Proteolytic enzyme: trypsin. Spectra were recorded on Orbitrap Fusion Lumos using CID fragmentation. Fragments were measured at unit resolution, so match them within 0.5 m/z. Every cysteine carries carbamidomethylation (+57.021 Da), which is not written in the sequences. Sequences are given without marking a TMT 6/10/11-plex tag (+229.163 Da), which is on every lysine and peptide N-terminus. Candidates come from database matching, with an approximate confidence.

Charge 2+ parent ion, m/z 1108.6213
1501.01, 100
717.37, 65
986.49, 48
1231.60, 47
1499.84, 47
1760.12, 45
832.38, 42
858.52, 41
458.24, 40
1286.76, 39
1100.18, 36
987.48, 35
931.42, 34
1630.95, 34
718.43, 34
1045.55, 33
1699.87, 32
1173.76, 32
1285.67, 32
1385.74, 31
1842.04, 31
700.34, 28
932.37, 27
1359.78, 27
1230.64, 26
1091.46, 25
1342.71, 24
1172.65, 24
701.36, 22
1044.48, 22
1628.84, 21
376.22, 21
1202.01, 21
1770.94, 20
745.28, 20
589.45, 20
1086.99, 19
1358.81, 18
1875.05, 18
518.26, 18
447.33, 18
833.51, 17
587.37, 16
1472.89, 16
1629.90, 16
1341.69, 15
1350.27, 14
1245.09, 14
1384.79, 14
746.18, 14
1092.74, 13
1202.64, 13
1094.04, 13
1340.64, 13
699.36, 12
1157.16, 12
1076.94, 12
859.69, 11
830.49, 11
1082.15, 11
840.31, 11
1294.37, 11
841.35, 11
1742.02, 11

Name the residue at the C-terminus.
Lysine, written K.

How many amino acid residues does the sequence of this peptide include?
16 residues.

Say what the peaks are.
376.22 -> y1 +K, 447.33 -> y2 +A, 518.26 -> y3 +A, 589.45 -> y4 +A, 717.37 -> y5 +Q, 832.38 -> y6 +D, 931.42 -> y7 +V, 1044.48 -> y8 +I, 1230.64 -> y9 +W, 1358.81 -> y10 +Q, 1629.90 -> y13 +GTI, 458.24 -> b2 +LD, 587.37 -> b3 +E, 745.28 -> b5 +GT, 858.52 -> b6 +I, 986.49 -> b7 +Q, 1172.65 -> b8 +W, 1285.67 -> b9 +I, 1384.79 -> b10 +V, 1499.84 -> b11 +D, 699.36 -> y5-H2O, 700.34 -> y5-NH3, 1340.64 -> y10-H2O, 1341.69 -> y10-NH3, 840.31 -> b6-H2O, 830.49 -> a6, 718.43 -> y5 iso1, 833.51 -> y6 iso1, 859.69 -> b6 iso1, 987.48 -> b7 iso1

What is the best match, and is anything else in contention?
LDEGTIQWIVDQAAAK 0.99

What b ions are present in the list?
b2, b3, b5, b6, b7, b8, b9, b10 and b11.

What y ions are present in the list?
y1, y2, y3, y4, y5, y6, y7, y8, y9, y10 and y13.

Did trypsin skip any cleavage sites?
It has none.

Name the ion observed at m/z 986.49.
The m/z 986.49 peak is b7, meaning the first 7 residues (LDEGTIQ), charge 1+.